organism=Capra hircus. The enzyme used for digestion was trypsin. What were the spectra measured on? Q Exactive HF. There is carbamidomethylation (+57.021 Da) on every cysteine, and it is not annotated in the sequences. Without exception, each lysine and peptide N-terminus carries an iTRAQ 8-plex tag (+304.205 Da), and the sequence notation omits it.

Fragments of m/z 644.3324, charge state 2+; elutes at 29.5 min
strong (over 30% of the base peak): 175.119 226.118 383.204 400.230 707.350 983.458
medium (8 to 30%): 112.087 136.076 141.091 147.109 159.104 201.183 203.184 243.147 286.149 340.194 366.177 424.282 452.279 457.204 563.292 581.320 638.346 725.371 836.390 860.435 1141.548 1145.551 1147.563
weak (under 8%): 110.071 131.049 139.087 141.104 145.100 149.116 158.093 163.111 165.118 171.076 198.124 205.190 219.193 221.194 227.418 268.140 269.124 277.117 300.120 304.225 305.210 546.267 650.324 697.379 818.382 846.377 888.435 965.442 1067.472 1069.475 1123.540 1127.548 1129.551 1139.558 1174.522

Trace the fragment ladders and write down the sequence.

Since the precursor at m/z 644.3324 has charge 2+, its neutral mass is 1286.650 Da.

y series, reading in from the C-terminus, initial value water plus a proton (19.018):
y1 175.119: +156.101 = R
y3 400.230: +225.111 = a mass that would fit P + Q
y4 563.292: +163.062 = Y
y5 650.324: +87.032 = S
y6 707.350: +57.026 = G
y7 836.390: +129.040 = E
Step from the final y ion to the whole peptide (MH+): 451.27 = F with the terminal +304.21

The b ions, taken from the N-terminus, build up from a proton (1.007):
b1 452.279: +451.272 = F with the terminal +304.21
b2 581.320: +129.041 = E
b3 638.346: +57.026 = G
b4 725.371: +87.025 = S
b5 888.435: +163.064 = Y
From the end of the b ladder to the whole peptide (MH+, less water): 381.21 = a gap that this step does not resolve

So far the sequence reads FEGSY(225.111 Da)R, with masses in place of the unread parts.

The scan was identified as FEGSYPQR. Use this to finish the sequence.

225.111: PQ, 225.111 by calculation
Total: 1286.656 Da calculated, 1286.650 Da from the precursor.

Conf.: 0.99
What each peak is: imm R-NH3 at 112.09; imm Y at 136.08; y1-NH3 at 158.09; y1 at 175.12; int. PQ-CO at 198.12; int. PQ at 226.12; y2-NH3 at 286.15; cleaved tag at 305.21; y3-NH3 at 383.20; y3 at 400.23; a1 at 424.28; b1 at 452.28; y4-NH3 at 546.27; y4 at 563.29; b2 at 581.32; b3 at 638.35; y5 at 650.32; a4 at 697.38; y6 at 707.35; b4 at 725.37; y7-H2O at 818.38; y7 at 836.39; b5 at 888.44